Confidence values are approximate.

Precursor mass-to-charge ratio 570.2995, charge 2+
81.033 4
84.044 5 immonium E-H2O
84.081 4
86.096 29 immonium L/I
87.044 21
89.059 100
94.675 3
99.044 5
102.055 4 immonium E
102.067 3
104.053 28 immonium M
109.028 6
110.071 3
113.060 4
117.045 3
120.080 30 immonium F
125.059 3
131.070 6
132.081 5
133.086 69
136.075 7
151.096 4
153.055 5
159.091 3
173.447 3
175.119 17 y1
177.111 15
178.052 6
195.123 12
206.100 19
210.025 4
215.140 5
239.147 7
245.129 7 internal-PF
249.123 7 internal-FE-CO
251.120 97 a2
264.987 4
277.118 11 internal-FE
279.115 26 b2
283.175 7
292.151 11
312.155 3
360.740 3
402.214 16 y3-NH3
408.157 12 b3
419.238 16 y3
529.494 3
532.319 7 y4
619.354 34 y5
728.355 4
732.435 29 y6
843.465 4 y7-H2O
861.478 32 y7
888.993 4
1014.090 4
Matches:
1. MFELSLPFR [0.99]
Formula: C54H82N12O13S
Precursor error: -0.0 ppm
Share of listed intensity explained: 52%
Bond coverage: 6 of 8
Protein match: Dedicator of cytokinesis protein 7 (Dock7, Q8R1A4)
Residues: 1172-1180
Taxon: Mus musculus
Termini: one end was not made by the enzyme

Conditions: The sample comes from Mus musculus. The peptides come from proteins digested with trypsin. The instrument used was Q Exactive HF. Fragment peaks have been charge-reduced to 1+ wherever their charge could be determined.